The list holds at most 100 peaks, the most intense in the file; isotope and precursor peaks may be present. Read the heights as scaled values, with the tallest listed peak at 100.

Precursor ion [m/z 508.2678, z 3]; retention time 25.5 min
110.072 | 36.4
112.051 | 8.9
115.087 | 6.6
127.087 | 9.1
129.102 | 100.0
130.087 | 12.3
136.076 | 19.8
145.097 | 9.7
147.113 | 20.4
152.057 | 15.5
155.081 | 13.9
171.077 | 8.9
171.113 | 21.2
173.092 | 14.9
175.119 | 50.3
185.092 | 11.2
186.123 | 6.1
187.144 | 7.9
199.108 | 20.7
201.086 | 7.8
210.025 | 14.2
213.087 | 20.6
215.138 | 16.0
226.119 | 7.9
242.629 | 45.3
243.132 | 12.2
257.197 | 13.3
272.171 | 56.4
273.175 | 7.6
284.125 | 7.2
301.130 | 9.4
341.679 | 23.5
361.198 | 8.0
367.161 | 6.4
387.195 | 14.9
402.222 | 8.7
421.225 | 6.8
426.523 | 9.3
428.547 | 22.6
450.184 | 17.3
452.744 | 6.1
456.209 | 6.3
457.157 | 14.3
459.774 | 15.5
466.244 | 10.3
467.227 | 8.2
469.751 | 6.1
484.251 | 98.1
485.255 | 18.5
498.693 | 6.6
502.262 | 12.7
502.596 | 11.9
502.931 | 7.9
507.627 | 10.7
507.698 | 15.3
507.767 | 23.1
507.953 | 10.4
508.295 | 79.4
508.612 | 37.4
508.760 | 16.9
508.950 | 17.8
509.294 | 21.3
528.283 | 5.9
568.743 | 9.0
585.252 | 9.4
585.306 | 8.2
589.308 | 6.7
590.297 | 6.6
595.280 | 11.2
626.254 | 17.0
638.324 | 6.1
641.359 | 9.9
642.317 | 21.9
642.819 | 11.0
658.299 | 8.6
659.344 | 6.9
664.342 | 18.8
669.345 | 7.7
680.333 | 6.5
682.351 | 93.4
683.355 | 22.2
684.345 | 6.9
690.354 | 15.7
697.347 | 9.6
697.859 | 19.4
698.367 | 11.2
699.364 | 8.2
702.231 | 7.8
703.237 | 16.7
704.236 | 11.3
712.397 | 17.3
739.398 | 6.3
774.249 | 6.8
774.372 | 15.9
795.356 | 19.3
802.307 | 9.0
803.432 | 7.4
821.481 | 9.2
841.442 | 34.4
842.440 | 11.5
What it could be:
  KKPN(+0.98)ATAEPTPPDR: near certain, 99%
Modifications: deamidation on N4
Molecular formula: C65H107N19O23
Theoretical neutral mass: 1521.7787 Da
Protein: C-type mannose receptor 2 (MRC2, Q9UBG0)
Position in protein: 361-374
Taxon: Homo sapiens
Measured neutral mass: 1521.782 Da
Order taken from the database: P3-T6, P12-D13
What each peak is:
ion	m/z
b2++	129.10
y4	484.25
y6	682.35
y1	175.12
y4++	242.63
b8	841.44
y6++	341.68
y6 M+1	683.36
internal PT-CO	171.11
internal PT	199.11
internal PN(+0.98)	213.09
y6-H2O	664.34
y4 M+1	485.26
b7	712.40
internal AT	173.09
y3	387.20
internal AT-H2O	155.08
b2	257.20
precursor-H2O+++	502.26
y4++ M+1	243.13
precursor-H2O+++ M+1	502.60
b8 M+1	842.44
internal PN(+0.98)-CO	185.09
y4-H2O	466.24
b6	641.36
internal AT-CO	145.10
internal PN(+0.98)ATAE	585.25
y4-NH3	467.23
precursor-H2O+++ M+2	502.93
internal AE	201.09
internal PN(+0.98)A	284.13
b8++	421.23
internal PN(+0.98)ATA	456.21
b9++	469.75

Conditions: The sample comes from Homo sapiens. Sample conditions: material: lung tissue; clinical group: lung adenocarcinoma tumor; method: nanoLC-MS/MS, Q Exactive Plus, data-dependent, label-free. The peptides come from proteins digested with trypsin. Spectra were acquired by HCD fragmentation.